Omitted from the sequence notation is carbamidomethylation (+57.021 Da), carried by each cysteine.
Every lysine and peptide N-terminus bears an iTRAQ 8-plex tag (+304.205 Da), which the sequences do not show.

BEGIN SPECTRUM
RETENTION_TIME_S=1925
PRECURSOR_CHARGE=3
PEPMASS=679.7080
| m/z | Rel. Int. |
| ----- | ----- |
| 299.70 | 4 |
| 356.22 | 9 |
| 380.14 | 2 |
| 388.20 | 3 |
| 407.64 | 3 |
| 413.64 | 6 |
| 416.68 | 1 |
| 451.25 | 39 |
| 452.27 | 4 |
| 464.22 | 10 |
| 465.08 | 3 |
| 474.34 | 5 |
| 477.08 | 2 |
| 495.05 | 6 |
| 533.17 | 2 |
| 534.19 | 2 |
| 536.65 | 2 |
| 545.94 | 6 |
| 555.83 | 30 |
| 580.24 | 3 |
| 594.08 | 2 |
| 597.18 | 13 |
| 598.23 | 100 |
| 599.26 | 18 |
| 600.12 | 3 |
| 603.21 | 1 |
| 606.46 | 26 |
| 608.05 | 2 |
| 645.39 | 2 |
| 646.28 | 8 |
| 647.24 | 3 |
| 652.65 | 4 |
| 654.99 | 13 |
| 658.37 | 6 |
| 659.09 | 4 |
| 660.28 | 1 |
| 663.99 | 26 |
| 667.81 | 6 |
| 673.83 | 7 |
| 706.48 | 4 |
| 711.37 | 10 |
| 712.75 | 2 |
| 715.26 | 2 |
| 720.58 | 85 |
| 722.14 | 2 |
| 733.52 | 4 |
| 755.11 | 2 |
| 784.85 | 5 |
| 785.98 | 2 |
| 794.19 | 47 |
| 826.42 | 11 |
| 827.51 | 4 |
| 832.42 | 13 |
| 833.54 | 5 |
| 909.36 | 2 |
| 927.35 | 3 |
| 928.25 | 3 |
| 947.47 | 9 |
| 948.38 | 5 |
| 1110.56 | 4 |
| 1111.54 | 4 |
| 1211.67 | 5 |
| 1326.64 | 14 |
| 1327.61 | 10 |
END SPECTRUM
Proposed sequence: DILSVDYTDIM[+15.9949]K
Est. probability: 99%
Could also be: n/a
PTMs: oxidation on M11; Elemental formula: C76[13C]14H149N19[15N]2O29S; Calculated mass: 2036.0961 Da; Precursor mass error: +3.0 ppm; Backbone bonds with an ion: 9 of 11; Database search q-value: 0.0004; Neutral mass: 2036.102 Da; Stretches of unproven order: D1-L3
Peak identities: y(2)++ 299.70, y(3)++ 356.22, y(4)++ 413.64, y(1) 451.25, y(1) isotope 452.27, y(5)++ 464.22, b(6)++ 474.34, y(6)++ 545.94, b(7)++ 555.83, y(2)-H2O 580.24, b(8)-H2O++ 597.18, y(2) 598.23, y(2) isotope 599.26, b(8)++ 606.46, b(3) 646.28, b(3) isotope 647.24, b(9)-H2O++ 654.99, b(9)++ 663.99, y(3) 711.37, b(10)++ 720.58, b(4) 733.52, b(11)-H2O++ 784.85, b(11)++ 794.19, y(4) 826.42, y(4) isotope 827.51, b(5) 832.42, b(5) isotope 833.54, y(5) 927.35, b(6) 947.47, b(6) isotope 948.38, b(7) 1110.56, b(8) 1211.67, b(9) 1326.64, b(9) isotope 1327.61

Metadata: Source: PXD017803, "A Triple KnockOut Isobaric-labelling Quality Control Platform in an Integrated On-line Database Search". Derived from Saccharomyces cerevisiae. Digestion protease: trypsin. Frag. method: CID. Fragments were measured at unit resolution, so match them within 0.5 m/z.